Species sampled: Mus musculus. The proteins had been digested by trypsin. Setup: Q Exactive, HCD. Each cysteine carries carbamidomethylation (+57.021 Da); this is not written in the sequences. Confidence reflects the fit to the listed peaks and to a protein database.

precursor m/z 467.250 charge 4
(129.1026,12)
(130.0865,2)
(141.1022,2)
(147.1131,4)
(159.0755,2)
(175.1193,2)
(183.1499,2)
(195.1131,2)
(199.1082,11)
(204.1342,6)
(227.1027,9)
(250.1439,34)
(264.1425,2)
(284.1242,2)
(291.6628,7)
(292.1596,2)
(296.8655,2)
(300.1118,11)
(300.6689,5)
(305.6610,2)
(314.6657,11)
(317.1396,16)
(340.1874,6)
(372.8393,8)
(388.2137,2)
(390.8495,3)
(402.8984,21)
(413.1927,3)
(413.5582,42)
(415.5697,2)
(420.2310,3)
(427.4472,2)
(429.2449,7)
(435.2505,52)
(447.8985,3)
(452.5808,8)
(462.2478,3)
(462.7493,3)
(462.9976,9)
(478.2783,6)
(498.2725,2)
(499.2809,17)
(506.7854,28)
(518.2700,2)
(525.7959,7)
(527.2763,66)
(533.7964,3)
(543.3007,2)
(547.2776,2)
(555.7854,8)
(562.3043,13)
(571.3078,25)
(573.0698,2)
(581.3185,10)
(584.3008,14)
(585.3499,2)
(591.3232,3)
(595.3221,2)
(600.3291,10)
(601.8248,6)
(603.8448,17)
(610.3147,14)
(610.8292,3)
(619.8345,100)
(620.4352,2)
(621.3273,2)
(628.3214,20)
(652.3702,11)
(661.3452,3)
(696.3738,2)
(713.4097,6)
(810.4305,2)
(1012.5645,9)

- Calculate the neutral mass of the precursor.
  1864.971 Da, from (m/z − 1.00728) × 4.

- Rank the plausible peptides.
  CRPLTPEGK[GG]QRPQGK
Estimated confidence: firm, 99%

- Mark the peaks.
  129.10 -> y1-H2O; 130.09 -> y1-NH3; 147.11 -> y1; 159.08 -> b2 2+; 199.11 -> internal-TP; 204.13 -> y2; 227.10 -> internal-PE; 264.14 -> b4 2+; 284.12 -> internal-PEG; 300.11 -> b2-NH3; 305.66 -> b5-H2O 2+; 314.67 -> b5 2+; 317.14 -> b2; 388.21 -> y13 4+; 413.56 -> y10 3+; 429.24 -> y4; 462.75 -> precursor-H2O 4+; 463.00 -> precursor-NH3 4+; 478.28 -> y7 2+; 498.27 -> y8-NH3 2+; 499.28 -> a4; 506.79 -> y8 2+; 527.28 -> b4; 562.30 -> y9-H2O 2+; 571.31 -> y9 2+; 585.35 -> y5; 600.33 -> a5; 610.31 -> b5-H2O; 610.83 -> y10-H2O 2+; 619.83 -> y10 2+; 628.32 -> b5; 696.37 -> y6-NH3; 713.41 -> y6; 1012.56 -> y8